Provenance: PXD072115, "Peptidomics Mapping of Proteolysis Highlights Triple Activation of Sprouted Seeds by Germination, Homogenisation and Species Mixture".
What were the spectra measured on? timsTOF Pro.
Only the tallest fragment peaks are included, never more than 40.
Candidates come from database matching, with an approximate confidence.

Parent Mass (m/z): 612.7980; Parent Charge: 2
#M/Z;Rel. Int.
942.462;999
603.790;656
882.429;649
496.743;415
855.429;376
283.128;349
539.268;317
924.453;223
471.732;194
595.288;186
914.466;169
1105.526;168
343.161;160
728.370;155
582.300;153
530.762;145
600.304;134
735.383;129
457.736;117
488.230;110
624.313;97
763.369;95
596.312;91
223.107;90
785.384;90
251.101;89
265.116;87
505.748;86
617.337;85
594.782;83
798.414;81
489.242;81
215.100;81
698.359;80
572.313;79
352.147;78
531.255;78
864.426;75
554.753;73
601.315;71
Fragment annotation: 283.128 = y2 +YT, 785.384 = y7, 882.429 = y8 +P, 505.748 = y9^2 +Q, 215.100 = b2 +VD, 343.161 = b3 +Q, 596.312 = b5 +PR, 798.414 = b7 +TT, 855.429 = b8 +G, 942.462 = b9 +S, 471.732 = b9^2, 1105.526 = b10 +Y, 265.116 = y2-H2O, 352.147 = y3-H2O, 864.426 = y8-H2O, 496.743 = y9-H2O^2, 554.753 = y10-NH3^2, 924.453 = b9-H2O, 914.466 = a9, 603.790 = precursor-H2O^2, 223.107 = int SY-CO, 251.101 = int SY, 600.304 = int PRTTGS
Best hit: VDQPRTTGSYT
Match confidence: 99%
Molecular formula: C51H81N15O20; Theoretical neutral mass: 1223.5782 Da; Error: +2.6 ppm; Explained intensity: 72%; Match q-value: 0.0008; Source protein: Oleosin (LOC101488878, A0A1S2Y8R4); Taxon: Cicer arietinum; Precursor neutral mass: 1223.581 Da; Order taken from the database: V1-D2